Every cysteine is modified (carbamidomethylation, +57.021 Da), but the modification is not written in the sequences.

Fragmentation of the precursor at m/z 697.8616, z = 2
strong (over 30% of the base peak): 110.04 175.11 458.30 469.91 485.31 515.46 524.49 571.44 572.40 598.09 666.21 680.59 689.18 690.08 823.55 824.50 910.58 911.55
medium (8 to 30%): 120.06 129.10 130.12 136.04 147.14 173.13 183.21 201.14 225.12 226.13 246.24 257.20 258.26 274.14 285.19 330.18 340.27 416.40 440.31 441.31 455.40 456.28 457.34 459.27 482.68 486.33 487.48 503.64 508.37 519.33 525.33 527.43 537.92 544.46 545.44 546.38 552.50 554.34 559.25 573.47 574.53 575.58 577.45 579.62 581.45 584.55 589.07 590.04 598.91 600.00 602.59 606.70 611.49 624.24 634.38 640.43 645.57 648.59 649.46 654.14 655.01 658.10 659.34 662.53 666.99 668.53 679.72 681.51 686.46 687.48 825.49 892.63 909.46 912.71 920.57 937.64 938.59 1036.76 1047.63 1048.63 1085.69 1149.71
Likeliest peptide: SLFHSHDIPSVR, 99%
Formula: C62H95N19O18
Monoisotopic mass: 1393.7102 Da
Precursor error: -1.1 ppm
Matched intensity: 45%
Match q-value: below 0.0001
Taxon: Toxoplasma gondii
Neutral mass: 1393.709 Da
Stretches of unproven order: S1-L2, P9-S10
Peaks accounted for: 175.11 y1 | 274.14 y2 | 458.30 y4 | 571.44 y5 | 686.46 y6 | 823.55 y7 | 910.58 y8 | 1047.63 y9 | 524.49 y9^2 | 598.09 y10^2 | 201.14 b2 | 485.31 b4 | 257.20 y2-17 | 440.31 y4-18 | 441.31 y4-17 | 183.21 b2-18 | 330.18 b3-18 | 554.34 b5-18 | 173.13 a2 | 457.34 a4 | 544.46 a5 | 689.18 precursor-18^2 | 110.04 H immonium | 120.06 F immonium | 459.27 y4 iso1 | 486.33 b4 iso1 | 911.55 y8 iso1 | 1048.63 y9 iso1

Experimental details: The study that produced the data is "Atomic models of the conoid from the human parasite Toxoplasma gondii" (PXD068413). The sample was sourced from Toxoplasma gondii. Proteolysis: trypsin. Mass spectrometer: Orbitrap Eclipse. Low-resolution MS/MS; allow 0.5 m/z on fragment masses.